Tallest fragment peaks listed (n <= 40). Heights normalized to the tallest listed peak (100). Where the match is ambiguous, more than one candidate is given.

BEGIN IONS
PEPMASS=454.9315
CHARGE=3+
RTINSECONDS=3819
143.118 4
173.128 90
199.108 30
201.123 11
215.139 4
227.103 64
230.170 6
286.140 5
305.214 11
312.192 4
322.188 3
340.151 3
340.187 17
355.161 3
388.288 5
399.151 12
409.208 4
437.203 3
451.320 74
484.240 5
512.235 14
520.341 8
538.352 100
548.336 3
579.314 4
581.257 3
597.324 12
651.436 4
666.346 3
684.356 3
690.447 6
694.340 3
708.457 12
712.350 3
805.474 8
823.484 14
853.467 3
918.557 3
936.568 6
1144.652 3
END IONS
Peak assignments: 173.128 (a2+); 199.108 (PE-CO internal); 201.123 (b2+); 227.103 (PE internal); 286.140 (IDG internal); 305.214 (tag ion); 340.187 (LPE internal); 409.208 (b4-H2O+); 451.320 (y1+); 512.235 (PEIDG internal); 520.341 (y2-H2O+); 538.352 (y2+); 651.436 (y3+); 684.356 (a7+); 690.447 (y4-H2O+); 694.340 (b7-H2O+); 708.457 (y4+); 712.350 (b7+); 805.474 (y5-H2O+); 823.484 (y5+); 918.557 (y6-H2O+); 936.568 (y6+); 1144.652 (y8-H2O+)
Potential peptides: {"SLPEIDGLSK[+304.2071]": "99%"}
Mass error: -0.0 ppm | Intensity explained: 86% | Bond coverage: 7 of 9 | Order not shown by the fragments: S1-L2, P3-E4

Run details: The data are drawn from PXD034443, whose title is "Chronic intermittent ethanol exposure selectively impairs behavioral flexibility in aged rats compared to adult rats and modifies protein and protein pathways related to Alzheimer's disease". The biological material was derived from Rattus norvegicus. Recorded for this sample: material: hippocampus; time: young adult (8 weeks old at start); tmt mix: ethanol gavage and water gavage rats; fraction: 17. Digested with trypsin. Instrument used: Q Exactive HF.